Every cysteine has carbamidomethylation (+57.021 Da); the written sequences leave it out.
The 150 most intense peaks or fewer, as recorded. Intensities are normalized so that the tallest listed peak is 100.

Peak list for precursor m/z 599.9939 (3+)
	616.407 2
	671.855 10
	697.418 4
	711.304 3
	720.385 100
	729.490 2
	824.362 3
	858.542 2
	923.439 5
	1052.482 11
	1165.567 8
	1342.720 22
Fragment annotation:
616.407  y5
729.490  y6
858.542  y7
1342.720  y11
671.855  y11^2+
720.385  y12^2+
Likeliest peptide: TVSAPPEEEEIVELKK, fairly confident, 90%
Chemical formula: C79H132N18O29
Calculated monoisotopic mass: 1796.9408 Da
Matched intensity: 80%
Cleavage: one end was not made by the enzyme
Residues the ladder does not order: T1-A4, P6-E9, V12-K16

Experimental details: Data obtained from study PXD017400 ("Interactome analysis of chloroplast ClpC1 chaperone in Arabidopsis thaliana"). organism=Arabidopsis thaliana. Recorded for this sample: material: rosette leaf, StrepTactin affinity eluate. The digesting enzyme was trypsin. Measurements were performed with Q Exactive as the instrument.